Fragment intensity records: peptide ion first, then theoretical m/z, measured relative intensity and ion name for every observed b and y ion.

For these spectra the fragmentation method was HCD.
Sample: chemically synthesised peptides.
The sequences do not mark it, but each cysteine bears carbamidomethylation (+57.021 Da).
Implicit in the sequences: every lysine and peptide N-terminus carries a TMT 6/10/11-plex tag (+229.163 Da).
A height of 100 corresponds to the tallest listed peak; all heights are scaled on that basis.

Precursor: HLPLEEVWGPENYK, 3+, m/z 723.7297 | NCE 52
184.118 / 1 <b1++>
240.660 / 5 <b2++>
289.187 / 12 <b3++>
345.729 / 4 <b4++>
367.229 / 100 <b1>
376.276 / 25 <y1>
410.250 / 2 <b5++>
480.313 / 63 <b2>
539.339 / 8 <y2>
577.366 / 2 <b3>
653.382 / 5 <y3>
690.450 / 3 <b4>
782.425 / 2 <y4>
819.493 / 3 <b5>
948.535 / 2 <b6>

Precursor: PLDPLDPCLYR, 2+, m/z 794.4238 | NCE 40
175.119 / 14 <y1>
327.223 / 1 <b1>
338.182 / 2 <y2>
440.307 / 7 <b2>
451.266 / 3 <y3>
555.334 / 45 <b3>
611.297 / 1 <y4>
652.387 / 2 <b4>
708.350 / 100 <y5>
765.471 / 3 <b5>
880.498 / 18 <b6>
1033.514 / 17 <y8>
1137.581 / 1 <b8>
1413.729 / 1 <b10>

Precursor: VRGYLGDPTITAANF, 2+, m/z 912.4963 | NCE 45
166.086 / 3 <y1>
280.129 / 3 <y2>
329.239 / 6 <b1>
485.340 / 4 <b2>
495.782 / 100 <b7++>
544.309 / 10 <b8++>
594.832 / 9 <b9++>
705.424 / 2 <b4>
834.436 / 3 <y8>
875.530 / 5 <b6>
990.557 / 36 <b7>
1188.657 / 3 <b9>

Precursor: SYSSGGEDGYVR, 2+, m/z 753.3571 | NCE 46
175.119 / 96 <y1>
274.187 / 10 <y2>
317.202 / 51 <b1>
437.251 / 4 <y3>
480.266 / 20 <b2>
494.272 / 100 <y4>
567.298 / 20 <b3>
609.299 / 9 <y5>
654.330 / 12 <b4>
711.351 / 15 <b5>
768.373 / 19 <b6>
795.363 / 2 <y7>
852.385 / 4 <y8>
897.415 / 9 <b7>
939.417 / 4 <y9>
1012.442 / 20 <b8>
1026.449 / 4 <y10>
1069.464 / 14 <b9>
1189.512 / 2 <y11>

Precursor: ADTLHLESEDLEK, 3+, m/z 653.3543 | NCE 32
376.276 / 23 <y1>
384.216 / 100 <b5++>
416.234 / 8 <b2>
440.758 / 26 <b6++>
505.279 / 35 <b7++>
517.282 / 11 <b3>
548.795 / 14 <b8++>
613.317 / 8 <b9++>
618.402 / 26 <y3>
630.366 / 70 <b4>
664.848 / 6 <y9++>
670.830 / 36 <b10++>
727.372 / 5 <b11++>
733.429 / 25 <y4>
767.425 / 18 <b5>
791.894 / 4 <b12++>
862.472 / 13 <y5>
880.509 / 2 <b6>
949.504 / 31 <y6>
1078.547 / 23 <y7>
1191.631 / 10 <y8>

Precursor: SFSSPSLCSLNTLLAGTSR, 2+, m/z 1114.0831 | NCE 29
175.119 / 15 <y1>
262.151 / 5 <y2>
317.202 / 41 <b1>
363.199 / 5 <y3>
420.220 / 25 <y4>
464.271 / 40 <b2>
491.257 / 29 <y5>
523.304 / 10 <y10++>
551.303 / 55 <b3>
604.341 / 21 <y6>
638.335 / 100 <b4>
717.425 / 12 <y7>
818.473 / 14 <y8>
822.419 / 19 <b6>
932.516 / 14 <y9>
935.504 / 23 <b7>
1045.600 / 8 <y10>
1095.534 / 19 <b8>
1132.632 / 19 <y11>
1182.566 / 14 <b9>
1292.663 / 32 <y12>
1295.650 / 14 <b10>
1405.747 / 11 <y13>
1409.693 / 8 <b11>
1492.779 / 12 <y14>
1510.741 / 13 <b12>
1589.832 / 88 <y15>
1623.825 / 13 <b13>
1676.864 / 29 <y16>
1736.909 / 14 <b14>
1763.896 / 22 <y17>
1807.946 / 8 <b15>
1910.964 / 10 <y18>

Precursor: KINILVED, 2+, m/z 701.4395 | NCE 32
263.087 / 3 <y2>
362.156 / 2 <y3>
464.323 / 42 <b4++>
520.865 / 100 <b5++>
570.399 / 65 <b6++>
587.428 / 2 <b1>
634.921 / 33 <b7++>
700.512 / 1 <b2>
814.555 / 2 <b3>
927.639 / 3 <b4>
1040.723 / 3 <b5>
1139.792 / 1 <b6>

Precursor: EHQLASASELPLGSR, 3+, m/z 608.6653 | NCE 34
175.119 / 4 <y1>
248.639 / 2 <b2++>
265.158 / 11 <y5++>
312.669 / 100 <b3++>
319.172 / 6 <y3>
359.213 / 4 <b1>
369.211 / 48 <b4++>
404.729 / 35 <b5++>
432.257 / 4 <y4>
448.245 / 16 <b6++>
483.764 / 6 <b7++>
496.272 / 37 <b2>
527.280 / 5 <b8++>
529.309 / 61 <y5>
591.801 / 4 <b9++>
624.330 / 20 <b3>
642.393 / 22 <y6>
648.343 / 3 <b10++>
737.414 / 14 <b4>
753.412 / 2 <b12++>
771.436 / 12 <y7>
808.451 / 6 <b5>
858.468 / 33 <y8>
895.484 / 2 <b6>
929.505 / 16 <y9>
966.521 / 3 <b7>
1016.537 / 33 <y10>
1087.574 / 23 <y11>
1200.658 / 2 <y12>

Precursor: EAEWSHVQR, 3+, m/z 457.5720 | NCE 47
175.119 / 72 <y1>
270.156 / 17 <y4++>
303.178 / 33 <y2>
313.672 / 2 <y5++>
359.213 / 100 <b1>
402.246 / 80 <y3>
430.250 / 72 <b2>
539.305 / 16 <y4>
559.292 / 60 <b3>
626.337 / 13 <y5>
745.372 / 5 <b4>
812.416 / 2 <y6>
832.404 / 3 <b5>

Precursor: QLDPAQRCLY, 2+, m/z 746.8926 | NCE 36
182.081 / 1 <y1>
358.229 / 17 <b1>
471.313 / 6 <b2>
519.798 / 3 <b7++>
568.282 / 1 <y9++>
586.340 / 77 <b3>
599.814 / 2 <b8++>
611.297 / 2 <y4>
656.356 / 1 <b9++>
683.393 / 2 <b4>
739.356 / 2 <y5>
754.430 / 8 <b5>
810.393 / 1 <y6>
882.488 / 4 <b6>
907.445 / 100 <y7>
1022.472 / 2 <y8>
1135.556 / 3 <y9>

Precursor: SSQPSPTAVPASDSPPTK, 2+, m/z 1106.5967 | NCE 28
317.202 / 4 <b1>
376.276 / 11 <y1>
404.234 / 6 <b2>
532.293 / 55 <b3>
574.376 / 4 <y3>
629.346 / 4 <b4>
671.429 / 54 <y4>
716.378 / 27 <b5>
758.461 / 84 <y5>
840.954 / 13 <y15++>
873.488 / 6 <y6>
914.478 / 6 <b7>
960.520 / 6 <y7>
985.515 / 22 <b8>
1084.584 / 100 <b9>
1128.610 / 98 <y9>
1227.678 / 12 <y10>
1252.673 / 5 <b11>
1298.715 / 4 <y11>
1339.706 / 3 <b12>
1454.732 / 43 <b13>
1496.816 / 17 <y13>
1541.765 / 14 <b14>
1680.901 / 16 <y15>

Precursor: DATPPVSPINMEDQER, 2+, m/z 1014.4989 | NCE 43
175.119 / 35 <y1>
304.162 / 5 <y2>
345.197 / 100 <b1>
416.234 / 77 <b2>
432.220 / 61 <y3>
517.282 / 45 <b3>
547.247 / 14 <y4>
614.335 / 3 <b4>
676.290 / 3 <y5>
807.330 / 5 <y6>
810.456 / 4 <b6>
897.488 / 3 <b7>
921.373 / 6 <y7>
1034.457 / 2 <y8>
1131.510 / 11 <y9>
1218.542 / 6 <y10>
1317.610 / 3 <y11>
1414.663 / 5 <y12>
1511.716 / 8 <y13>
1683.801 / 2 <y15>

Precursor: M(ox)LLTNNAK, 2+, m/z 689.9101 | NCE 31
376.276 / 57 <y1>
377.206 / 63 <b1>
447.313 / 23 <y2>
490.290 / 35 <b2>
561.356 / 26 <y3>
603.374 / 47 <b3>
675.399 / 65 <y4>
776.446 / 100 <y5>
889.530 / 70 <y6>
932.507 / 12 <b6>
1002.615 / 73 <y7>
1003.544 / 14 <b7>

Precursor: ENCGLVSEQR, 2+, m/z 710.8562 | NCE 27
175.119 / 25 <y1>
303.178 / 100 <y2>
359.213 / 18 <b1>
432.220 / 3 <y3>
473.256 / 7 <b2>
519.252 / 5 <y4>
618.321 / 3 <y5>
633.286 / 5 <b3>
690.308 / 7 <b4>
731.405 / 3 <y6>
788.426 / 4 <y7>
803.392 / 12 <b5>
902.460 / 18 <b6>
948.457 / 3 <y8>
989.492 / 4 <b7>
1062.500 / 9 <y9>
1118.535 / 33 <b8>
1246.594 / 6 <b9>